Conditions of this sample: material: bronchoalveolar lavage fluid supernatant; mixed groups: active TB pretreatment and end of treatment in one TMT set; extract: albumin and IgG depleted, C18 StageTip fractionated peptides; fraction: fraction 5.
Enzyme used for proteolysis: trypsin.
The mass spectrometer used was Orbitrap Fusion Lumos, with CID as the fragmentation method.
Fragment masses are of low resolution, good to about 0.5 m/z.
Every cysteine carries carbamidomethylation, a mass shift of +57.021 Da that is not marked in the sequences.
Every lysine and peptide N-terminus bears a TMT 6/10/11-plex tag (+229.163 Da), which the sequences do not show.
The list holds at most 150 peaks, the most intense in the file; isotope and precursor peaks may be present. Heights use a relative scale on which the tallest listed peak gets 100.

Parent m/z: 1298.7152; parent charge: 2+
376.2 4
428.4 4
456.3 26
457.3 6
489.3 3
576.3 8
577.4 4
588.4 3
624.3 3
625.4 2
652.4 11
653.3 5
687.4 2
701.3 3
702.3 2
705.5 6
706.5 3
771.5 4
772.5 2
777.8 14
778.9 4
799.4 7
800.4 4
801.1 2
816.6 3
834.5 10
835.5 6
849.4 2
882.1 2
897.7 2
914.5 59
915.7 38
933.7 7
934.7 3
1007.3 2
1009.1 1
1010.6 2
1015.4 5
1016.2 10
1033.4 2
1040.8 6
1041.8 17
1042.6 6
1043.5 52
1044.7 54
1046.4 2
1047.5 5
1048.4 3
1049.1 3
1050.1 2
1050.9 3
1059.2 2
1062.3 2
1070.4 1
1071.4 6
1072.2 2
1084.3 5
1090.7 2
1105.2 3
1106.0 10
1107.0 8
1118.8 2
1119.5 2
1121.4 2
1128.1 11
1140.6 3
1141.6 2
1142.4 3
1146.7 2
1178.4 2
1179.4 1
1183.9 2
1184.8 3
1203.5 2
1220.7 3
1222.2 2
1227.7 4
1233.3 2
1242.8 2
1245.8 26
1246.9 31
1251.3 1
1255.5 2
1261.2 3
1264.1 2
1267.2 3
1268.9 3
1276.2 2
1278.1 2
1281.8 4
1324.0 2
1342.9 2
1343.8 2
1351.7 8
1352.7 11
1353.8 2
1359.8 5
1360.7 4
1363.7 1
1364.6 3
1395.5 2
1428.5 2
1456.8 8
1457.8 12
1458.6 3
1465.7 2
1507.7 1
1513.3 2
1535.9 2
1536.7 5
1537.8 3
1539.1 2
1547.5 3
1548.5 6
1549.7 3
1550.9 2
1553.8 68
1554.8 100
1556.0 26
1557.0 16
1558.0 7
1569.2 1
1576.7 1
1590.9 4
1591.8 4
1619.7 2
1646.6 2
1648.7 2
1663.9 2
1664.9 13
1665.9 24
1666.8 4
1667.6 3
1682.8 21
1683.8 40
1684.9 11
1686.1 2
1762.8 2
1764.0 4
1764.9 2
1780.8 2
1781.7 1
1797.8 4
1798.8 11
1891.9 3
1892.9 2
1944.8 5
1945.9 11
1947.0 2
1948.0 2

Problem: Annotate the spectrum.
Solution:
1553.8,y12
914.5,b6
1043.5,b7
456.3,b2
1245.8,y9
1665.9,y13-17
1682.8,y13
777.8,y12(2+)
1664.9,y13-18
652.4,b4
1128.1,y18(2+)
834.5,y5
1456.8,y11
576.3,y3
1351.7,b10
799.4,b5
933.7,y6
457.3,b2 iso1
705.5,y4
835.5,y5 iso1
1359.8,y10
653.3,b4 iso1
1047.5,y7
1536.7,y12-17
800.4,b5 iso1
1797.8,y14
771.5,a5
577.4,y3 iso1
428.4,a2
1666.8,y13-17 iso1
1227.7,y9-18
1360.7,y10 iso1
376.2,y1
1891.9,b15
934.7,y6 iso1
1048.4,y7 iso1
706.5,y4 iso1
1537.8,y12-17 iso1
489.3,y2
1140.6,b8
1141.6,b8 iso1
687.4,y4-18
1762.8,b14
1535.9,y12-18
1780.8,y14-17
1663.9,b13
1892.9,b15 iso1
1781.7,y14-17 iso1

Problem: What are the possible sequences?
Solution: ILPVFDEPPNPTNVEESLK (prob. 99%)

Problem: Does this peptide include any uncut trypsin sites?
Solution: Zero.

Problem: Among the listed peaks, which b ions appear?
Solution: b2, b4, b5, b6, b7, b8, b10, b13, b14 and b15.

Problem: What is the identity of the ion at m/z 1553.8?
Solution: The peak at m/z 1553.8 belongs to y12, i.e. the last 12 residues (PPNPTNVEESLK), charge 1+.

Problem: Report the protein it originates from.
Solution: Tropomodulin-3 (TMOD3, Q9NYL9), residues 173 to 191.